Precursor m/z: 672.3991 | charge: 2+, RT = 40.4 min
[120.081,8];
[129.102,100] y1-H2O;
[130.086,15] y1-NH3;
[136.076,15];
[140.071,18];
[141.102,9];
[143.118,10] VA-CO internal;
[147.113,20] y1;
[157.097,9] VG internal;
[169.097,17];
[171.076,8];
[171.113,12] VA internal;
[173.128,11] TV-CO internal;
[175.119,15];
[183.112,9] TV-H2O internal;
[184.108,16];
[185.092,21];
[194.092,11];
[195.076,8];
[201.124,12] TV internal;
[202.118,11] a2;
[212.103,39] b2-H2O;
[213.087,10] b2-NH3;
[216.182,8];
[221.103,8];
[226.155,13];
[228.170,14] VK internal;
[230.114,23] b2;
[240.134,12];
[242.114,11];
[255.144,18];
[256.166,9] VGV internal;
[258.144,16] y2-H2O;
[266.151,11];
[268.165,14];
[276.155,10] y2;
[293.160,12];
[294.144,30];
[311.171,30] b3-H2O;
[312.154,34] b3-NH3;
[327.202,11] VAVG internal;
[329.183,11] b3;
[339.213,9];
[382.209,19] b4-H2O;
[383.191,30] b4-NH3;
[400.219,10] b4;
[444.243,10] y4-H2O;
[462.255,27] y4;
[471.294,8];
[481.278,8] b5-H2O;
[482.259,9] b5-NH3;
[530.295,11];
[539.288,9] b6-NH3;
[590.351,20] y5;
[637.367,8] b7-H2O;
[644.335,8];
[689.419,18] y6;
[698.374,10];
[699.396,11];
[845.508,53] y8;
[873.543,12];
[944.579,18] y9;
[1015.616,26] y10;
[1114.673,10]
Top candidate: QTVAVGVVKSVEK 99%
Formula: C59H106N16O19 | Monoisotopic mass: 1342.7820 Da | Mass error: +1.2 ppm | Neutral mass: 1342.784 Da | Stretches of unproven order: Q1-T2, G6-V7, S10-V11

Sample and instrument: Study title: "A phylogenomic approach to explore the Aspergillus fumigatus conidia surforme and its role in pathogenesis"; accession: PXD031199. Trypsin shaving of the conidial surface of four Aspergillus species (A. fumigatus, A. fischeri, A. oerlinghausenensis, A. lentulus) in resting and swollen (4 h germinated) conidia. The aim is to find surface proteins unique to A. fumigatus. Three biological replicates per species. Recorded for this sample: material: conidial surface peptides (trypsin shaving); medium: potato dextrose agar. The proteins were cleaved with trypsin. Instrument for these spectra: Q Exactive HF.